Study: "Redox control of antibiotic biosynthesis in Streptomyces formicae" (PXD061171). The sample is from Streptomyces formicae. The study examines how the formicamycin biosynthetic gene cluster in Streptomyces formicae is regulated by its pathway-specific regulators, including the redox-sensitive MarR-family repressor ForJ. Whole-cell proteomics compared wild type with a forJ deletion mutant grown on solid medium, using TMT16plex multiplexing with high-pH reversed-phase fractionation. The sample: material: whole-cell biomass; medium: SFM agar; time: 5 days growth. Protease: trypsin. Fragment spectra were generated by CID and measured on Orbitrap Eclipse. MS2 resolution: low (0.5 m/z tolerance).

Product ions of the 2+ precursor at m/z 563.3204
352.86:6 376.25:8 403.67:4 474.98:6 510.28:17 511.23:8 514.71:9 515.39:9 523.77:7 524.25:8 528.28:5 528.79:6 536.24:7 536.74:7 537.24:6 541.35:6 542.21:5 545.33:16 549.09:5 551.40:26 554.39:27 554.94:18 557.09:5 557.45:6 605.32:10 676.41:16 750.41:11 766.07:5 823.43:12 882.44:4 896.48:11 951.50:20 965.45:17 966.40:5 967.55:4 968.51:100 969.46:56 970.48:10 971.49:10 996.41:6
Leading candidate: (tmtpro)-ATQAFQR
Match probability: 0.60
Lower-ranked matches: (tmtpro)-AFTAQQR, 0.35
Another sequence also explains some of the peaks.
Observed mass: 1124.626 Da
Peak assignments (first sequence): 750.41: y6, 376.25: b1, 605.32: b3, 676.41: b4, 823.43: b5, 951.50: b6, 554.39: precursor-H2O(2+)